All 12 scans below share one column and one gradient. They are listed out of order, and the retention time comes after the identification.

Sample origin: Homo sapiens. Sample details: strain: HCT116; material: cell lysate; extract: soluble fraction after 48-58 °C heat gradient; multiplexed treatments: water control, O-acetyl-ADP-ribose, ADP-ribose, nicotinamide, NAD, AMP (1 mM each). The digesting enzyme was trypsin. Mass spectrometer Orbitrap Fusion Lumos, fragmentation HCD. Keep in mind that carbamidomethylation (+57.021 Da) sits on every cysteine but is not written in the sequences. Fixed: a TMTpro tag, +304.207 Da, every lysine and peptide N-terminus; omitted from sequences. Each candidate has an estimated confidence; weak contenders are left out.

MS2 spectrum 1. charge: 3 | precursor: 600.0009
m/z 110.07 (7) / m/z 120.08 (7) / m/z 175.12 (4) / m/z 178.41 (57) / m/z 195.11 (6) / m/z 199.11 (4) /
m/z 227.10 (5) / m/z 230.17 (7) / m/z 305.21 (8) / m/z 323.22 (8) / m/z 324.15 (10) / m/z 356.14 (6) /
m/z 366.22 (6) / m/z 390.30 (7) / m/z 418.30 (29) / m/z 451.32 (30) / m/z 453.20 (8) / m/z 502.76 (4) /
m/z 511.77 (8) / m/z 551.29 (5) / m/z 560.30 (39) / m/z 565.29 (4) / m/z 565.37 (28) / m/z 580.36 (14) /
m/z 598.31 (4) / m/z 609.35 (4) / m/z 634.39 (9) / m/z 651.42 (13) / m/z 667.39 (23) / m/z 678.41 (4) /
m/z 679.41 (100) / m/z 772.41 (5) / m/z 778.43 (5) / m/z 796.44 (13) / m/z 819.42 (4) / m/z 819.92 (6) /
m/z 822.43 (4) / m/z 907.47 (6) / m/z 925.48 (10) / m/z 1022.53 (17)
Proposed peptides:
1) LFNPPEESEK [99%]
Fragment matches: F immonium 120.08 | PP internal 195.11 | PE-CO internal 199.11 | PE internal 227.10 | intact tag 305.21 | PPE internal 324.15 | PEE internal 356.14 | a1 390.30 | b1 418.30 | y1 451.32 | PPEE internal 453.20 | y6-H2O^2 502.76 | y6^2 511.77 | y7-H2O^2 551.29 | y7^2 560.30 | b2 565.37 | y2 580.36 | a3 651.42 | y3 667.39 | b3 679.41 | y4-H2O 778.43 | y4 796.44 | y5-H2O 907.47 | y5 925.48 | y6 1022.53
Elution time: 42.7 minutes

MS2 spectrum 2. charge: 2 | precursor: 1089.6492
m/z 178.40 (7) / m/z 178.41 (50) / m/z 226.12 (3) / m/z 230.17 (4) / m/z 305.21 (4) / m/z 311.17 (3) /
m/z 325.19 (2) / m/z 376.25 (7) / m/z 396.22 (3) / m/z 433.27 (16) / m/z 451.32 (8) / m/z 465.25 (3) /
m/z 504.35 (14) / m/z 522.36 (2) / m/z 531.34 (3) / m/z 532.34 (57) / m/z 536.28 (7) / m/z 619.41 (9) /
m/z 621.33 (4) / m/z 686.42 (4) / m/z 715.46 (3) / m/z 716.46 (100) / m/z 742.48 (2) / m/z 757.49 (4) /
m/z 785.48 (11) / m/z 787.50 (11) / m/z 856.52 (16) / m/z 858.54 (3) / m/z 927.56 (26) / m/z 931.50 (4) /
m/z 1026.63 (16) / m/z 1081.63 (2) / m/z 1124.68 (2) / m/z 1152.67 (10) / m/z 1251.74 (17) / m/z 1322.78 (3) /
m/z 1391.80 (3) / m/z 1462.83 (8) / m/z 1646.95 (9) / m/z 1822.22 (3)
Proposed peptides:
1) AGVPGVAAPGAPAAAPPAK [99%]
Fragment matches: APG internal 226.12 | intact tag 305.21 | GVPG internal 311.17 | PGVA internal 325.19 | b1 376.25 | PGVAA internal 396.22 | b2 433.27 | y1 451.32 | PGAPAA internal 465.25 | a3 504.35 | y2 522.36 | b3 532.34 | y3 619.41 | b5 686.42 | y4 716.46 | a6 757.49 | b6 785.48 | y5 787.50 | b7 856.52 | y6 858.54 | b8 927.56 | y8 1026.63 | b10 1081.63 | a11 1124.68 | b11 1152.67 | y11 1251.74 | y12 1322.78 | b14 1391.80 | b15 1462.83 | y16 1646.95
Elution time: 39.1 minutes

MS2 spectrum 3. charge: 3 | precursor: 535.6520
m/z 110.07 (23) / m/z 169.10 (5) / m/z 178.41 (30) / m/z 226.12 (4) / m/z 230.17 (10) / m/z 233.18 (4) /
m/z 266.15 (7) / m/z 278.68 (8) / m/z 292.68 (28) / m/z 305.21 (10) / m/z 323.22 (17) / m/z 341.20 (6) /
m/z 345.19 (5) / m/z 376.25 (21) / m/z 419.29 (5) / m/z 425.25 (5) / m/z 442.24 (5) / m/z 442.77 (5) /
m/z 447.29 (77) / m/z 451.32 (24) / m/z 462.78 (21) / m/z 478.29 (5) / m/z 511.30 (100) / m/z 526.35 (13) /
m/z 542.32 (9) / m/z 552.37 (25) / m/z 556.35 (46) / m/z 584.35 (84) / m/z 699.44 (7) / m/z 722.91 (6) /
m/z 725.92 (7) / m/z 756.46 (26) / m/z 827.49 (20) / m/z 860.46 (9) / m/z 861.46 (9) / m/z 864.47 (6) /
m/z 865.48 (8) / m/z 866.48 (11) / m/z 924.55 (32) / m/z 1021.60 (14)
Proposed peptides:
1) AAHPPAGFTK [99%]
Fragment matches: H immonium 110.07 | PA internal 169.10 | PAG internal 226.12 | PPA internal 266.15 | b3^2 292.68 | intact tag 305.21 | b4^2 341.20 | b1 376.25 | a2 419.29 | b6^2 425.25 | b2 447.29 | y1 451.32 | y6^2 462.78 | y7^2 511.30 | y2 552.37 | a3 556.35 | b3 584.35 | y3 699.44 | y4 756.46 | y5 827.49 | y6 924.55 | y7 1021.60
Elution time: 16.0 minutes

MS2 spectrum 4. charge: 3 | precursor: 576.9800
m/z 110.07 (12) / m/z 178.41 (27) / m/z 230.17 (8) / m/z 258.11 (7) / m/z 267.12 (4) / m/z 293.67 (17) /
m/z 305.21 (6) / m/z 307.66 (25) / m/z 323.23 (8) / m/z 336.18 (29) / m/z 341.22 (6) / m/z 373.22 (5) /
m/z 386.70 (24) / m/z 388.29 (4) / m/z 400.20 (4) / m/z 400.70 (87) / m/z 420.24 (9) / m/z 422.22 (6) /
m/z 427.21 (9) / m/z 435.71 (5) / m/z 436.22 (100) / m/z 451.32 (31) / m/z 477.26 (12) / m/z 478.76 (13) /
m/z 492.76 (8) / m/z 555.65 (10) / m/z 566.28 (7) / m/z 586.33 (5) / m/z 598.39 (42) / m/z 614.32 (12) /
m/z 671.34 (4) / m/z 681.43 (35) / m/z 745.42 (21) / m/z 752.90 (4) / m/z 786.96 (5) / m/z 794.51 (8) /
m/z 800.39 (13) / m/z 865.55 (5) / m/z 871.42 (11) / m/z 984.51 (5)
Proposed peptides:
1) DGHGEAIM[Oxidation]FK [99%]
Fragment matches: H immonium 110.07 | GEA internal 258.11 | intact tag 305.21 | b3^2 307.66 | b4^2 336.18 | y3-CH4SO^2 341.22 | y3^2 373.22 | b5^2 400.70 | b1 420.24 | b6-H2O^2 427.21 | b6^2 436.22 | y1 451.32 | b2 477.26 | b7^2 492.76 | p-CH4SO^3 555.65 | b8^2 566.28 | a3 586.33 | y2 598.39 | b3 614.32 | b4 671.34 | y3-CH4SO 681.43 | y3 745.42 | y4-CH4SO 794.51 | b5 800.39 | y5-CH4SO 865.55 | b6 871.42 | b7 984.51
Elution time: 20.7 minutes

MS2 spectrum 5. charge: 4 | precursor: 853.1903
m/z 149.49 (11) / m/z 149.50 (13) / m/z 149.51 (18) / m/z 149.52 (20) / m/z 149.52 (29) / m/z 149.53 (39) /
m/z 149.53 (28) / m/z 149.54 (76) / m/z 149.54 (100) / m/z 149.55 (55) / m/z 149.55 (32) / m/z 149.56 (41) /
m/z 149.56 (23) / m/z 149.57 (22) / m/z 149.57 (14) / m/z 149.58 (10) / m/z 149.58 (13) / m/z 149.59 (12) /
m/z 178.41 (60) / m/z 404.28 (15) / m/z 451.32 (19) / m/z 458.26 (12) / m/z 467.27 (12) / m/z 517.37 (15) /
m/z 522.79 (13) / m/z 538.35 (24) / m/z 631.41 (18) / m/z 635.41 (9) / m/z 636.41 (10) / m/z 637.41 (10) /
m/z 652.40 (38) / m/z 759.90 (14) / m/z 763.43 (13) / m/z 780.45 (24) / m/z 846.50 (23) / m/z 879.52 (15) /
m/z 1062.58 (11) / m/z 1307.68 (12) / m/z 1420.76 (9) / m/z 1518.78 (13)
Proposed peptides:
1) VLNSQSESSALTNQQPQNNGEVQNSK [99%]
Fragment matches: b1 404.28 | y1 451.32 | b2 517.37 | y2 538.35 | b3 631.41 | y3 652.40 | y11^2 759.90 | y4-NH3 763.43 | y4 780.45 | b5 846.50 | y5 879.52 | b7 1062.58 | b10 1307.68 | b11 1420.76 | y11 1518.78
Elution time: 25.8 minutes

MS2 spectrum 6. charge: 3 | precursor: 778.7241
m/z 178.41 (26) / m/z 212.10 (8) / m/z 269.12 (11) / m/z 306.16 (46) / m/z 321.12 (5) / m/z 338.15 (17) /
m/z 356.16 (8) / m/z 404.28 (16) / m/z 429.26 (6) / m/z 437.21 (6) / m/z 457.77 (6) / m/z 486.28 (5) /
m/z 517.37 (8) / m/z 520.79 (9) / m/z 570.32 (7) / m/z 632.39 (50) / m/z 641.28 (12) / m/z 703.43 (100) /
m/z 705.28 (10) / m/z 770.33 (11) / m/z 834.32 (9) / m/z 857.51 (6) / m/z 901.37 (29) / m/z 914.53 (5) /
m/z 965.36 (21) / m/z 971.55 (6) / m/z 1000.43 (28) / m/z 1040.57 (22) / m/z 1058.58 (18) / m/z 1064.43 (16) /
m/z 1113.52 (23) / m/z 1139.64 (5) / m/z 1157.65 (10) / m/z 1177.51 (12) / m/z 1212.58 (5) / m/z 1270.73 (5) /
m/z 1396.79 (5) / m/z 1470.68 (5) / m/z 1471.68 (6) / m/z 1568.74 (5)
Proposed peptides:
1) VLDAPGGGSVLVMEHM[Oxidation]DMR [98%]
Fragment matches: PGG internal 212.10 | PGGG internal 269.12 | y2 306.16 | PGGGS internal 356.16 | b1 404.28 | b2 517.37 | b3 632.39 | y5-CH4SO 641.28 | b4 703.43 | y5 705.28 | y6-CH4SO 770.33 | y6 834.32 | b6 857.51 | y7-CH4SO 901.37 | b7 914.53 | y7 965.36 | b8 971.55 | y8-CH4SO 1000.43 | b9-H2O 1040.57 | b9 1058.58 | y8 1064.43 | y9-CH4SO 1113.52 | b10-H2O 1139.64 | b10 1157.65 | y9 1177.51 | y10-CH4SO 1212.58 | b11 1270.73 | y14-CH4SO 1470.68 | y14-CH4SO M+1 1471.68
Elution time: 50.7 minutes

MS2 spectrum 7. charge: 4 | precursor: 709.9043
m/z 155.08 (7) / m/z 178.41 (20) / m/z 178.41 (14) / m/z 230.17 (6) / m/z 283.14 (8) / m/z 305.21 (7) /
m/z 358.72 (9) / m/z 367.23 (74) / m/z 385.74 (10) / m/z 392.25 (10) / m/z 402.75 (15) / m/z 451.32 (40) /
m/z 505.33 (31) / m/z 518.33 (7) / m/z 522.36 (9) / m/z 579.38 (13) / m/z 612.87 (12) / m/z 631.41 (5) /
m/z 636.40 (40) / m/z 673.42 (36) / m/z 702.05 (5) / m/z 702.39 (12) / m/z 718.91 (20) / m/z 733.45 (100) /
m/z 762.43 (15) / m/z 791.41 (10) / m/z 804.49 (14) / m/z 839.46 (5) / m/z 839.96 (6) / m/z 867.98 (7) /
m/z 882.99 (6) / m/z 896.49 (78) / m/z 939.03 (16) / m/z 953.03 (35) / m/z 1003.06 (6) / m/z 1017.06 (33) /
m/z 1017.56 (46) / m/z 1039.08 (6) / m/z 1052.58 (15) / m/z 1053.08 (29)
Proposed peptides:
1) SLPAPVAQRPDSPGGGLQAPGQK [99%]
Fragment matches: PG internal 155.08 | PGQ internal 283.14 | intact tag 305.21 | y4-NH3^2 358.72 | y4^2 367.23 | b1 392.25 | y5^2 402.75 | y1 451.32 | b2 505.33 | y2 579.38 | b9^2 612.87 | y3 636.40 | b4 673.42 | b11^2 718.91 | y4 733.45 | b12^2 762.43 | y5 804.49 | b14^2 839.46 | b14^2 M+1 839.96 | b15^2 867.98 | b16^2 896.49 | b17^2 953.03 | b18^2 1017.06 | b18^2 M+1 1017.56 | b19^2 1052.58 | b19^2 M+1 1053.08
Elution time: 36.2 minutes

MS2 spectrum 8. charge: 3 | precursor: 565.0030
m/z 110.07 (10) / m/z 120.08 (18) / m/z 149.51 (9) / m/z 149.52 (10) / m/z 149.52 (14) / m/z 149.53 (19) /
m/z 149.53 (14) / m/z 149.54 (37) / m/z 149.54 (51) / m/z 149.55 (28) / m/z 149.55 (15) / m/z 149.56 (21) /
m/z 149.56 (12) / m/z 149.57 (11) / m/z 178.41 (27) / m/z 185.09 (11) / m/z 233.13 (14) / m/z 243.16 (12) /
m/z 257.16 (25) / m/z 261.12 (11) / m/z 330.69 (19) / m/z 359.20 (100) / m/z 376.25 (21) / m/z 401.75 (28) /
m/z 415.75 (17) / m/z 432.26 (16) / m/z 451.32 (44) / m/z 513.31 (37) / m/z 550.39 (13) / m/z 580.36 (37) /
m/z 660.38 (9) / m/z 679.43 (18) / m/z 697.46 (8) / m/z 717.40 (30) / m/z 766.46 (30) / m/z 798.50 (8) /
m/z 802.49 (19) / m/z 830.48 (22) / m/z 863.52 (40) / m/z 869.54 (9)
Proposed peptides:
1) AHFGLPSVEK [99%]
Fragment matches: H immonium 110.07 | F immonium 120.08 | PS internal 185.09 | b2^2 257.16 | b3^2 330.69 | b4^2 359.20 | b1 376.25 | b5^2 415.75 | y5^2 432.26 | y1 451.32 | b2 513.31 | y2 580.36 | b3 660.38 | y3 679.43 | b4 717.40 | y4 766.46 | a5 802.49 | b5 830.48 | y5 863.52
Elution time: 40.9 minutes

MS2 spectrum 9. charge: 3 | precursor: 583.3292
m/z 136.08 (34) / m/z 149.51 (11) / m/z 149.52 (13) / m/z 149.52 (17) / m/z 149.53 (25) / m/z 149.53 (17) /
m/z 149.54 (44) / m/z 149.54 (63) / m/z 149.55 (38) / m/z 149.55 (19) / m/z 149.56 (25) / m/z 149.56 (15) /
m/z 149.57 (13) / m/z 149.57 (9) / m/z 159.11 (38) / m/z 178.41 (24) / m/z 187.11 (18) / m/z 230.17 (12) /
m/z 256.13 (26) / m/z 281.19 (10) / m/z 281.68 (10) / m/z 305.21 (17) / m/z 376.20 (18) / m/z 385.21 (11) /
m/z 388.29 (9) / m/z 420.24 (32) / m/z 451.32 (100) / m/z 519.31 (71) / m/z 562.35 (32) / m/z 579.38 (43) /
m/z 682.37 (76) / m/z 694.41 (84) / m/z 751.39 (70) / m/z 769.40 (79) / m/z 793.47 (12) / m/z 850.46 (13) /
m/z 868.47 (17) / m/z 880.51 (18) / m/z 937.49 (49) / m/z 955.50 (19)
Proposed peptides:
1) DVYSVSVDQK [99%]
Fragment matches: Y immonium 136.08 | SV-CO internal 159.11 | SV internal 187.11 | y2-NH3^2 281.68 | intact tag 305.21 | b1 420.24 | y1 451.32 | b2 519.31 | y2-NH3 562.35 | y2 579.38 | b3 682.37 | y3 694.41 | b4-H2O 751.39 | b4 769.40 | y4 793.47 | b5-H2O 850.46 | b5 868.47 | y5 880.51 | b6-H2O 937.49 | b6 955.50
Elution time: 27.7 minutes

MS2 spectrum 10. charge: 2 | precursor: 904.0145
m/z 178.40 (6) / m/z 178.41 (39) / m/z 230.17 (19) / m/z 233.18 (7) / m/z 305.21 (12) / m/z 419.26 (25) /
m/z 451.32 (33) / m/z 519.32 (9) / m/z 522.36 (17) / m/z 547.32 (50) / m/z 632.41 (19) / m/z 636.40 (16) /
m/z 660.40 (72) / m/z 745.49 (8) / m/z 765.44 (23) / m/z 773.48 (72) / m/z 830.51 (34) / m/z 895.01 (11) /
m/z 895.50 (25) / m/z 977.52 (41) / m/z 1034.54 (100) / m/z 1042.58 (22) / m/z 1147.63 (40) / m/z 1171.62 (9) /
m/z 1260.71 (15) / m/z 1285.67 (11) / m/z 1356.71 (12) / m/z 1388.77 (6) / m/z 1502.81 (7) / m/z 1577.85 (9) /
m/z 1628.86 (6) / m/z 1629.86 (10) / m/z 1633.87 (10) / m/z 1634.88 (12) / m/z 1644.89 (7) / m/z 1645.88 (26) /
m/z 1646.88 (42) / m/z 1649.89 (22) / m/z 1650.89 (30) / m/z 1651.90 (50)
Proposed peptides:
1) NQLLGPDENAK [99%]
Fragment matches: intact tag 305.21 | b1 419.26 | y1 451.32 | a2 519.32 | y2 522.36 | b2 547.32 | a3 632.41 | y3 636.40 | b3 660.40 | a4 745.49 | y4 765.44 | b4 773.48 | b5 830.51 | p-H2O^2 895.01 | p-NH3^2 895.50 | y6 977.52 | y7 1034.54 | b7 1042.58 | y8 1147.63 | b8 1171.62 | y9 1260.71 | b9 1285.67 | b10 1356.71 | y10 1388.77
Elution time: 24.2 minutes

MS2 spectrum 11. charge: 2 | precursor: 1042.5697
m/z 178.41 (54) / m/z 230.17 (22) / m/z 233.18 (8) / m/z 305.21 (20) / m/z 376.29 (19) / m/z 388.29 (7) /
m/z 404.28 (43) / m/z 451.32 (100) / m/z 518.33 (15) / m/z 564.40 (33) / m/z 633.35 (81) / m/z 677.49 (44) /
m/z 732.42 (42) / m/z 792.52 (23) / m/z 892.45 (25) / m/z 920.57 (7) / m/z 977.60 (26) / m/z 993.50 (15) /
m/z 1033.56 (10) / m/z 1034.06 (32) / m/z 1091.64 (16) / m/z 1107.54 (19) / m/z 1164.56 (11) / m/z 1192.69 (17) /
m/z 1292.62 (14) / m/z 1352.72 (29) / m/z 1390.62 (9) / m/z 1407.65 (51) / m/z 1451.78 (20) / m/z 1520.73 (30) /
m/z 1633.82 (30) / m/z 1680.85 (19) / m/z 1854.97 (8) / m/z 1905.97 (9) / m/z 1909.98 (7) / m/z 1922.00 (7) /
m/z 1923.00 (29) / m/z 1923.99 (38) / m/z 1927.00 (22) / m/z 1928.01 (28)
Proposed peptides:
1) VNDVCTNGQDLIK [99%]
Fragment matches: intact tag 305.21 | a1 376.29 | b1 404.28 | y1 451.32 | b2 518.33 | y2 564.40 | b3 633.35 | y3 677.49 | b4 732.42 | y4 792.52 | b5 892.45 | y5 920.57 | y6 977.60 | b6 993.50 | p-H2O^2 1033.56 | p-NH3^2 1034.06 | y7 1091.64 | b7 1107.54 | b8 1164.56 | y8 1192.69 | b9 1292.62 | y9 1352.72 | b10-NH3 1390.62 | b10 1407.65 | y10 1451.78 | b11 1520.73 | b12 1633.82 | y12 1680.85
Elution time: 38.7 minutes

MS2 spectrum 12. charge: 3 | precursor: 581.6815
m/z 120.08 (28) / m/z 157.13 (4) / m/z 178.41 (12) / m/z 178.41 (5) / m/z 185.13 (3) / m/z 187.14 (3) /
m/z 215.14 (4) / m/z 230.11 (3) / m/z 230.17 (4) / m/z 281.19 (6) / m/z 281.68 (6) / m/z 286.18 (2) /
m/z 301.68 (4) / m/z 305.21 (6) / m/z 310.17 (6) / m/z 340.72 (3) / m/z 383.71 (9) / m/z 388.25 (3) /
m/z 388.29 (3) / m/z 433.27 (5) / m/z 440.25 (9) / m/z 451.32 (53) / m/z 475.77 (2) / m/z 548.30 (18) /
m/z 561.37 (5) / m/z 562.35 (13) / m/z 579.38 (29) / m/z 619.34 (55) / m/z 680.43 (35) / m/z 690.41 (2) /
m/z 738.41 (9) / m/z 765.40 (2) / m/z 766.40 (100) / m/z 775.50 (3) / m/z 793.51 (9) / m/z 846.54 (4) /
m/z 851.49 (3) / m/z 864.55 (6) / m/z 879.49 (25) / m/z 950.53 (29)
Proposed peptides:
1) QDAFLALTQK [99%]
Fragment matches: F immonium 120.08 | LA-CO internal 157.13 | LA internal 185.13 | LT-CO internal 187.14 | LT internal 215.14 | TQ internal 230.11 | y2-NH3^2 281.68 | ALT internal 286.18 | intact tag 305.21 | y3^2 340.72 | y4-H2O^2 388.25 | b1 433.27 | y1 451.32 | b2 548.30 | y2-H2O 561.37 | y2-NH3 562.35 | y2 579.38 | b3 619.34 | y3 680.43 | a4 738.41 | b4 766.40 | y4-H2O 775.50 | y4 793.51 | y5-H2O 846.54 | a5 851.49 | y5 864.55 | b5 879.49 | b6 950.53
Elution time: 60.8 minutes